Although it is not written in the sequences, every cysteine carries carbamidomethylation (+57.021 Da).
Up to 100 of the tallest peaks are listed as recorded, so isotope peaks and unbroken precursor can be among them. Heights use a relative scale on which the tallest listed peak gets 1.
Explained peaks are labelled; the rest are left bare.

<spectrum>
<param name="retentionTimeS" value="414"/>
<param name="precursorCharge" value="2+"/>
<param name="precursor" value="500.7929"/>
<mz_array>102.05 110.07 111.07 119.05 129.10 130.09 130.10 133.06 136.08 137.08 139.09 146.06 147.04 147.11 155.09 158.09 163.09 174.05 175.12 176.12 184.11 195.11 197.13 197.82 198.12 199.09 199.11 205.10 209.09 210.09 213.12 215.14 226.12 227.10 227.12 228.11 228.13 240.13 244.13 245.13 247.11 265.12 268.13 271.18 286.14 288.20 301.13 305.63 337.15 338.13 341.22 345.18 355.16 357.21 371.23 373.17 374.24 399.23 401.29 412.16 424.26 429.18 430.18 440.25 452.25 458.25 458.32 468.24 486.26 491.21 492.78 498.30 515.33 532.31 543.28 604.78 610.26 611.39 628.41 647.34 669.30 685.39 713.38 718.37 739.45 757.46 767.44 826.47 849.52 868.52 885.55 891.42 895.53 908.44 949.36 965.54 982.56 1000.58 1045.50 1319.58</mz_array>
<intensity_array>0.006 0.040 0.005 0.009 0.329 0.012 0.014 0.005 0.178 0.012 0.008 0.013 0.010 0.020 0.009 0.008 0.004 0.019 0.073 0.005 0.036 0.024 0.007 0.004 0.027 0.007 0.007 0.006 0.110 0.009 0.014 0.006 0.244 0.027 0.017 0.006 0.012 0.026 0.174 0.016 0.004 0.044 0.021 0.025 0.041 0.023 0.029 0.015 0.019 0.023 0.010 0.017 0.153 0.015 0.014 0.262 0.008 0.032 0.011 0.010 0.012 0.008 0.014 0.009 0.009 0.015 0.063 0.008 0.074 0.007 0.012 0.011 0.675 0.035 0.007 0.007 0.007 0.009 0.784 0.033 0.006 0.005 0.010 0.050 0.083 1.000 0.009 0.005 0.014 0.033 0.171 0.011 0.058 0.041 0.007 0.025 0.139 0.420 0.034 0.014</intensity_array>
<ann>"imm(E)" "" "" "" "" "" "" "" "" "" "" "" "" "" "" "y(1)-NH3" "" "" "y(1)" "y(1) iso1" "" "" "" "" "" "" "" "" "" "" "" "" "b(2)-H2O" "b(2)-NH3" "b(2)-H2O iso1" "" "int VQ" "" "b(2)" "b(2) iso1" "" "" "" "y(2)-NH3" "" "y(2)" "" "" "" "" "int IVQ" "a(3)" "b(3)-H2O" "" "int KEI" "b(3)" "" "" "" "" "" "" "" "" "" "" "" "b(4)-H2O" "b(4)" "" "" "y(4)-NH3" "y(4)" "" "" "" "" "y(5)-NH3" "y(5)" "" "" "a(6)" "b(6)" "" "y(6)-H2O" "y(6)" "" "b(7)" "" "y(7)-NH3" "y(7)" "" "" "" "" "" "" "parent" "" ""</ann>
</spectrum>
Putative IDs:
- DKEIVQLR (likely, 65%)
- DKEVIQLR (long shot, 10%)
Two adjacent residues could be the other way round.
Observed mass: 999.571 Da

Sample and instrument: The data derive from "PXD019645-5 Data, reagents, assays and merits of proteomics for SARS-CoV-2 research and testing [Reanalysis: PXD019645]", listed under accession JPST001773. Deep-scale proteomes of cell line models used in SARS-CoV-2 research (Calu-3, Caco-2, ACE2-transfected A549, Vero E6) and proteome changes upon viral infection of Vero E6 cells, reanalysed here. Cell lysate digested and fractionated offline (about 48 fractions); fractions analysed by LC-MS/MS on an Orbitrap Fusion Lumos, processed with MaxQuant. enzyme=trypsin. The peptides were measured on Orbitrap Fusion Lumos.